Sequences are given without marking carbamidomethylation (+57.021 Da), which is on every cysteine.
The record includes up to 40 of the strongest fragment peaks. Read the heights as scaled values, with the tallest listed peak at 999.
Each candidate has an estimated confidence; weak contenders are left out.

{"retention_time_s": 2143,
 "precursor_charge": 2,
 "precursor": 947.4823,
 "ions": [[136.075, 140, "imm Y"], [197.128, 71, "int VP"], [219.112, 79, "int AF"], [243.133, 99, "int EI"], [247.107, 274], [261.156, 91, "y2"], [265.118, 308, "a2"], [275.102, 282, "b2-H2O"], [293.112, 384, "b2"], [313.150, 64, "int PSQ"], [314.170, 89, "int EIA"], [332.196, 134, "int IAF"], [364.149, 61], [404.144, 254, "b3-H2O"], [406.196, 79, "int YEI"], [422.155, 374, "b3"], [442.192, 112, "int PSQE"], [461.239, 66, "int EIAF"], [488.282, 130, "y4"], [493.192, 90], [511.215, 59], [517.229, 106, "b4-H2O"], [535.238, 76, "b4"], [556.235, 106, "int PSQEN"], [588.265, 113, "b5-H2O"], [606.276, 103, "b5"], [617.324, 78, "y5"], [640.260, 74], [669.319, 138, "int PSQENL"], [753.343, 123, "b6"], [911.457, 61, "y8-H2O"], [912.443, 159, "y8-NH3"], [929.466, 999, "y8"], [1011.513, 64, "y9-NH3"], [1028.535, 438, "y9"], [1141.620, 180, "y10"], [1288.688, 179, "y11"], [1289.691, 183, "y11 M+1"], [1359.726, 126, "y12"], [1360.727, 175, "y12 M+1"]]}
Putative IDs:
1) EYEIAFIVPSQENLNK: 99%
Modifications: none
Elemental formula: C86H132N20O28
Theoretical neutral mass: 1892.9520 Da
Precursor error: -1.0 ppm
Intensity explained: 92%
Bonds covered: 10 of 15
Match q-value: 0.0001
Source protein: Chromosomal replication initiator protein DnaA (dnaA, A3DHZ4)
Protein positions: 74-89
Order not fixed by the main ion series: E1-Y2, P9-Q11, N13-L14, N15-K16

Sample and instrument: The sample: organism: SEM1b microbial consortium (Ruminiclostridium thermocellum, Coprothermobacter proteolyticus, Methanothermobacter thermautotrophicus and others); material: cells from culture; medium: spruce cellulose medium; time: 18 h. Digestion was done with trypsin. Fragmentation by HCD; spectra measured on Q Exactive.